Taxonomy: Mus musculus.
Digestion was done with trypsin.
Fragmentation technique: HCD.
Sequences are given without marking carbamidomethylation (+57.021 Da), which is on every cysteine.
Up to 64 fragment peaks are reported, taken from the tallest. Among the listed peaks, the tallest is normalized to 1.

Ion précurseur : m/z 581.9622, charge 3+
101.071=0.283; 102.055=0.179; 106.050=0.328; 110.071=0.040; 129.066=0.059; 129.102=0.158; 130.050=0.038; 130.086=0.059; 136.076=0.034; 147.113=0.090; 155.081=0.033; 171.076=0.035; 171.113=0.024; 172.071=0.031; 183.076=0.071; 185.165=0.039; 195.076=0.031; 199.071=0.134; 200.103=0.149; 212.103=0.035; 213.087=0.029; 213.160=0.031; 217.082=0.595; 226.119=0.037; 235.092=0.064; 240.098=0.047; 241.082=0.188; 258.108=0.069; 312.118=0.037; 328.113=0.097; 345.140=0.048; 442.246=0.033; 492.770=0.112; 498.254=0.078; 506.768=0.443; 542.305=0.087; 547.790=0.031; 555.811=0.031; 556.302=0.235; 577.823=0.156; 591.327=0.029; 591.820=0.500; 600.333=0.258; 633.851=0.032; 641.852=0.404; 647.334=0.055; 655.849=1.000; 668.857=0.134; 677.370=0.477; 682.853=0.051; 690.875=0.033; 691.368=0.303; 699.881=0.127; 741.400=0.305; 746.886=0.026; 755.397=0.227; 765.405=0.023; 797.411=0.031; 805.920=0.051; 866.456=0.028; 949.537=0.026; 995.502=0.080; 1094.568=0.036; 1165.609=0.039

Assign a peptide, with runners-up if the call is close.
1) GNLRRTGQEVAQAQES, probability 99%

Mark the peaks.
655.849 = b12++; 217.082 = y2-H2O; 591.820 = b11++; 506.768 = b9++; 106.050 = y1; 691.368 = b13++; 101.071 = imm(Q); 556.302 = b10++; 755.397 = b14++; 102.055 = imm(E); 200.103 = internal-AQ; 995.502 = b9-NH3; 498.254 = b9-NH3++; 258.108 = internal-QE; 235.092 = y2; 647.334 = b12-NH3++; 682.853 = b13-NH3++; 345.140 = y3-H2O; 240.098 = internal-QE-H2O; 1165.609 = b11-NH3; 1094.568 = b10-NH3; 442.246 = b8++; 547.790 = b10-NH3++; 172.071 = b2; 866.456 = b8-NH3; 746.886 = b14-NH3++; 171.113 = internal-VA